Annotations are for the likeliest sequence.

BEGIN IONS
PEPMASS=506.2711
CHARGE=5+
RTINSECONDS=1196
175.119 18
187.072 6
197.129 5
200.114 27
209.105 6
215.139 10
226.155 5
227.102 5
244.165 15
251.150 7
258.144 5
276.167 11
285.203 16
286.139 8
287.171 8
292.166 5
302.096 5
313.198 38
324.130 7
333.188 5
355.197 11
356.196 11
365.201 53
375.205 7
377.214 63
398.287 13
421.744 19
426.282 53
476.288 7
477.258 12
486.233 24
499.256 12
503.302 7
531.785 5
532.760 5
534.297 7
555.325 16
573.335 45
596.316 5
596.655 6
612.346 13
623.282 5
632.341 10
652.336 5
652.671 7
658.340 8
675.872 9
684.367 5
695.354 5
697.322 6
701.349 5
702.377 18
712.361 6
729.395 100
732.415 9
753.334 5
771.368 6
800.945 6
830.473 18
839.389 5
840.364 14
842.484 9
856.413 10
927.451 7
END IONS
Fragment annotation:
mz,ion
175.119,y1 +R
276.167,y2 +T
377.214,y3 +T
476.288,y4 +V
573.335,y5 +P
287.171,y5²⁺
702.377,y6 +E
830.473,y7 +K
675.872,y11²⁺
732.415,y12²⁺ +L
800.945,y13²⁺ +H
534.297,y13³⁺
596.316,y15³⁺ +DA
658.340,y17³⁺ +GE
701.349,y18³⁺ +E
200.114,b1 +(carb)-R
313.198,b2 +L
426.282,b3 +L
555.325,b4 +E
612.346,b5 +G
856.413,b7 +ED
927.451,b8 +A
532.760,b9²⁺ +H
652.336,b16³⁺
684.367,y6-H2O
839.389,b7-NH3
285.203,a2
398.287,a3
187.072,int EG
197.129,int PV
209.105,int AH
215.139,int LT
227.102,int EP
251.150,int HL
258.144,int KE
292.166,int YK
302.096,int GED
324.130,int DAH
355.197,int KEP
596.655,y15³⁺+i
652.671,b16³⁺+i
Peptide call: (carb)-RLLEGEDAHLTQYKKEPVTTR (99%)
Elemental formula: C109H179N33O36 | Theoretical neutral mass: 2526.3190 Da | Mass error: +0.0 ppm | From protein: Keratin, type I cytoskeletal 17 (KRT17, Q04695) | Position in protein: 386-406 | Neutral mass: 2526.319 Da

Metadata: Source organism: Homo sapiens. Conditions of this sample: material: lung tissue; clinical group: lung squamous cell carcinoma tumor; method: label-free LC-MS/MS, Q Exactive, basic reversed-phase fractionation; fraction: bRPLC fraction 01. Proteins were cut into peptides with trypsin. Which fragmentation method? HCD.